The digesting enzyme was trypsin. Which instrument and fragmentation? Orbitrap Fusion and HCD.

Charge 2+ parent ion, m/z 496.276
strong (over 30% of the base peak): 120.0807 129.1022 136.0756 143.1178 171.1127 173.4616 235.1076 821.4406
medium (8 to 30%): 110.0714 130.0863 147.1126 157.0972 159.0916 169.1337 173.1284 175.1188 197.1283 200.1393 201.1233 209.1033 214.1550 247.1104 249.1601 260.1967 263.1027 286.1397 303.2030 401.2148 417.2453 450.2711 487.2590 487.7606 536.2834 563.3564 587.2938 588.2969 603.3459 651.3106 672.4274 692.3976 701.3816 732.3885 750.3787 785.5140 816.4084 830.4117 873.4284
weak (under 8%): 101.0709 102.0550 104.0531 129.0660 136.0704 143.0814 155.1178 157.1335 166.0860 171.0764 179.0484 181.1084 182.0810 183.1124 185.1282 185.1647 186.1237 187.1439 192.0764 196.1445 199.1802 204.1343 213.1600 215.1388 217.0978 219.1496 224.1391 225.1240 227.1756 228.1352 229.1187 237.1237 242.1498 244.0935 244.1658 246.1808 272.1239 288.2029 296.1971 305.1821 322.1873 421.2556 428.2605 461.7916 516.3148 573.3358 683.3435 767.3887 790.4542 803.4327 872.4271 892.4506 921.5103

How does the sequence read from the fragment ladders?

Precursor record: m/z 496.276 | charge 2+ | neutral mass 990.537 Da.

Stepping through the y ions from the C-terminus, beginning from water plus a proton (19.018):
y1 147.1126: +128.0948 = K
y2 246.1808: +99.0682 = V
y3 303.2030: +57.0222 = G
y4 450.2711: +147.0681 = F
y5 563.3564: +113.0853 = L/I
y6 692.3976: +129.0412 = E
y7 821.4406: +129.0430 = E
From the final y ion to the full peptide (MH+): 170.10 = a gap (could be A + V, or G + L/I, in either order)

Combined: {170.10}EELFGVK. These steps give only the mass of each gap. L is written for L/I.

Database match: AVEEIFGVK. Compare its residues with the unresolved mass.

Gap 170.10 -> AV (170.106)
The peptide's calculated mass is 990.539 Da.

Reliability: 0.99
Peak assignments: 102.0550 Imm-E | 120.0807 Imm-F | 129.1022 y1-H2O | 130.0863 y1-NH3 | 143.1178 a2 | 147.1126 y1 | 171.1127 b2 | 246.1808 y2 | 303.2030 y3 | 450.2711 y4 | 487.7606 parent-NH3(2+) | 563.3564 y5 | 692.3976 y6 | 803.4327 y7-H2O | 821.4406 y7